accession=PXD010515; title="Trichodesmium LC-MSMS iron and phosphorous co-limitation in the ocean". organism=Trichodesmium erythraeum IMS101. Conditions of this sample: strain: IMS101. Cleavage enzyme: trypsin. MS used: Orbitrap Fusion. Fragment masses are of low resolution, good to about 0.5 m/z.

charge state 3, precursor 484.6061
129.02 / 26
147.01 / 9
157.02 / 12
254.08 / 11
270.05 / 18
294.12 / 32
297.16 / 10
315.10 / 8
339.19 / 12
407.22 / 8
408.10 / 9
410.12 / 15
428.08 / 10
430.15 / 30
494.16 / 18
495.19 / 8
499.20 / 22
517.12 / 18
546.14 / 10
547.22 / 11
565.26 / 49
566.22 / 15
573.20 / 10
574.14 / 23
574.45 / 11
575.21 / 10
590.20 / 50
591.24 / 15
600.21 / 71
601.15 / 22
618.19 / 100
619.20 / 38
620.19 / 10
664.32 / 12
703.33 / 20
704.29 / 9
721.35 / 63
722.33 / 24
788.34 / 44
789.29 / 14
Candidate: RLC[Carbamidomethyl]STIGVASLFK [high]
Elemental formula: C64H110N18O18S; Theoretical neutral mass: 1450.7966 Da; Explained intensity: 80%; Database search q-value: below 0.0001; Protein: Protein serine/threonine phosphatase (Tery_3509, Q10YS5); Protein positions: 111-123; Taxon: Trichodesmium erythraeum; Measured neutral mass: 1450.796 Da; Residues the ladder does not order: R1-L2
Fragment matches:
129.02 / 26 [a(1) or y(1)-H2O]
147.01 / 9 [y(1)]
157.02 / 12 [none]
254.08 / 11 [none]
270.05 / 18 [b(2)]
294.12 / 32 [y(2)]
297.16 / 10 [none]
315.10 / 8 [none]
339.19 / 12 [none]
407.22 / 8 [y(3)]
408.10 / 9 [none]
410.12 / 15 [none]
428.08 / 10 [none]
430.15 / 30 [b(3)]
494.16 / 18 [y(4)]
495.19 / 8 [y(4) isotope]
499.20 / 22 [b(4)-H2O]
517.12 / 18 [b(4)]
546.14 / 10 [none]
547.22 / 11 [y(5)-H2O]
565.26 / 49 [y(5)]
566.22 / 15 [y(5) isotope]
573.20 / 10 [none]
574.14 / 23 [none]
574.45 / 11 [none]
575.21 / 10 [none]
590.20 / 50 [a(5)]
591.24 / 15 [none]
600.21 / 71 [b(5)-H2O]
601.15 / 22 [b(5)-H2O isotope]
618.19 / 100 [b(5)]
619.20 / 38 [b(5) isotope]
620.19 / 10 [none]
664.32 / 12 [y(6)]
703.33 / 20 [y(7)-H2O or a(6)]
704.29 / 9 [none]
721.35 / 63 [y(7)]
722.33 / 24 [y(7) isotope]
788.34 / 44 [b(7)]
789.29 / 14 [b(7) isotope]